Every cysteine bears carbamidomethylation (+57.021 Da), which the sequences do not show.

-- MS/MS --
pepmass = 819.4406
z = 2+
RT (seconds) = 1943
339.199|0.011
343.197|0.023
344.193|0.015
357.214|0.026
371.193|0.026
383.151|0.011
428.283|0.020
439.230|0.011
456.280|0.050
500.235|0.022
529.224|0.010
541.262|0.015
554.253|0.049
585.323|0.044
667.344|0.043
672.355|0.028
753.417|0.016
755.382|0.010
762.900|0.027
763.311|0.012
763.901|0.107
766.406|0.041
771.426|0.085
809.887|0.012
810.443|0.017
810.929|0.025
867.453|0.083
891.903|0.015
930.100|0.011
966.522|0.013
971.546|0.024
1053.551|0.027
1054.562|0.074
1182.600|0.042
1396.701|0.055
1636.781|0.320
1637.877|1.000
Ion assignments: 339.199 [b3-H2O], 343.197 [internal-KDV], 357.214 [b3], 428.283 [a4], 439.230 [y3], 456.280 [b4], 554.253 [y4], 585.323 [b5], 667.344 [y5], 672.355 [b6], 753.417 [b7-H2O], 762.900 [y13^2+], 766.406 [y6], 771.426 [b7], 810.443 [prec-H2O^2+], 810.929 [prec-NH3^2+], 867.453 [y7], 966.522 [y8], 971.546 [b9], 1053.551 [y9], 1182.600 [y10], 1396.701 [y12], 1637.877 [prec]
First choice: IKDVESVTVIDYTR - high
Mods: none
Calculated mass: 1636.8672 Da
Precursor error: -0.3 ppm
Cleavages seen: 11 of 13
Protein's organism: Caulobacter vibrioides
Order taken from the database: Y12-R14

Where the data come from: The sample is from Caulobacter vibrioides NA1000. Recorded for this sample: strain: NA1000; material: whole cells. The peptides result from digestion with trypsin. The mass spectrometer was timsTOF Pro.